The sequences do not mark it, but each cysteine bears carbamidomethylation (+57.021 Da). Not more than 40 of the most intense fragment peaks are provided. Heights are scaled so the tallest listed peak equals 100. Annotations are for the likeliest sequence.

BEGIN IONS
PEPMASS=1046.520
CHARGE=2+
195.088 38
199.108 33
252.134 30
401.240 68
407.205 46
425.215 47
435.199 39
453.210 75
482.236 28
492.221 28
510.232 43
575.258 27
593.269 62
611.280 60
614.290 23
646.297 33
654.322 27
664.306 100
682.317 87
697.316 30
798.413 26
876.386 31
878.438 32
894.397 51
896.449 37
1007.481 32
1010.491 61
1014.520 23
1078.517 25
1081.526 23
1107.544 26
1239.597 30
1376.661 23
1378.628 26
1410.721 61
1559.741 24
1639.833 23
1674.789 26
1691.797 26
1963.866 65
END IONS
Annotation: 401.240 -> y4; 1014.520 -> y10; 1410.721 -> y14; 1639.833 -> y17; 453.210 -> b4; 510.232 -> b5; 611.280 -> b6; 682.317 -> b7; 894.397 -> b9; 1007.481 -> b10; 1078.517 -> b11; 1378.628 -> b14; 1691.797 -> b17; 435.199 -> b4-H2O; 492.221 -> b5-H2O; 593.269 -> b6-H2O; 664.306 -> b7-H2O; 876.386 -> b9-H2O; 1559.741 -> b16-H2O; 1674.789 -> b17-NH3; 425.215 -> a4; 482.236 -> a5; 654.322 -> a7; 195.088 -> HG internal; 199.108 -> PT internal
Matches:
  ESVHGTAPDIAGQDKANPTAL (fairly confident)
Modified residues: none
Molecular formula: C88H142N26O33
Share of listed intensity explained: 68%
Backbone bonds with an ion: 9 of 20
Organism: Caenorhabditis elegans
Residues whose order the peaks leave open: E1-H4, P8-D9, G12-D14, K15-N17, P18-L21

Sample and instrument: Sample: Caenorhabditis elegans. Proteins were digested with chymotrypsin.